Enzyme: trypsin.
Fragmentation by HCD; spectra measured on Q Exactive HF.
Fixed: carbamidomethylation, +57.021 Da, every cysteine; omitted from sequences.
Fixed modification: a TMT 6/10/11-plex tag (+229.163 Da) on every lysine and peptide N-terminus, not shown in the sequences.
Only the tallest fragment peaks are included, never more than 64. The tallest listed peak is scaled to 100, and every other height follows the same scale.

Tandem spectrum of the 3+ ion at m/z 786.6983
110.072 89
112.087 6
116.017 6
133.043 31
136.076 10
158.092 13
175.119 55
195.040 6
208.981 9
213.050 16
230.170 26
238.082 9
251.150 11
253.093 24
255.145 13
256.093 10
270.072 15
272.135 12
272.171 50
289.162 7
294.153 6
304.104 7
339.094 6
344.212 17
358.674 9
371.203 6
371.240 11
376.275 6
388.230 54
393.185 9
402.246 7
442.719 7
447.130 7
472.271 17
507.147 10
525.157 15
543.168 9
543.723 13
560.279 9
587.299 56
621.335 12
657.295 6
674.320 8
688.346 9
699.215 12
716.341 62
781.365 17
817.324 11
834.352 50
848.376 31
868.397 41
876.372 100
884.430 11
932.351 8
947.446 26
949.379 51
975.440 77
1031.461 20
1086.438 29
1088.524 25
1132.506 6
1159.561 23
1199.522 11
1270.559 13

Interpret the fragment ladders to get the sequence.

Given a precursor m/z of 786.6983 and a charge of 3+, the neutral mass equals 2357.073 Da.

Reading the y ions from the C-terminus, with water plus a proton (19.018) as the start:
y1 175.119: +156.101 = R
y2 289.162: +114.043 = N
y3 388.230: +99.068 = V
y5 560.279: +172.049 = a gap that may be D + G (this step gives no order)
y6 674.320: +114.041 = N
y7 834.352: +160.032 = C(+57.02)
y8 949.379: +115.027 = D
y9 1086.438: +137.059 = H
y10 1199.522: +113.084 = L/I
y11 1270.559: +71.037 = A
The last y ion falls 1087.52 short of MH+, which corresponds to a stretch that the mass alone does not identify

b series, N-terminal residue first, counted from a proton (1.007):
b1 344.212: +343.205 = N with the terminal +229.16
b2 472.271: +128.059 = Q
b3 587.299: +115.028 = D
b4 716.341: +129.042 = E
b5 876.372: +160.031 = C(+57.02)
b6 975.440: +99.068 = V
b7 1088.524: +113.084 = L/I
b8 1159.561: +71.037 = A

What the steps support is NQDECVLALHDCN[gap 172.049]VNR; they leave the rest open. Each L may be isoleucine.

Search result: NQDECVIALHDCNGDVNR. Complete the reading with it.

- GD: calculated 172.048, observed 172.049
The peptide's calculated mass is 2357.069 Da.

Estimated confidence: confident, 99%
Peak labels: b5 = 876.372, imm. H = 110.072, b6 = 975.440, b4 = 716.341, b3 = 587.299, y1 = 175.119, y3 = 388.230, y8 = 949.379, y7 = 834.352, imm. C(cam) = 133.043, a5 = 848.376, y9 = 1086.438, a6 = 947.446, intact tag = 230.170, b7 = 1088.524, HD internal = 253.093, b8 = 1159.561, b2 = 472.271, b1 = 344.212, y11 = 1270.559, y1-NH3 = 158.092, y9++ = 543.723, y2-NH3 = 272.135, LH internal = 251.150, y10 = 1199.522, y7-NH3 = 817.324, a4 = 688.346, y5 = 560.279, y8-NH3 = 932.351, y6 = 674.320, DCNG internal = 447.130, y2 = 289.162, imm. R-NH3 = 112.087, y3-NH3 = 371.203, y6-NH3 = 657.295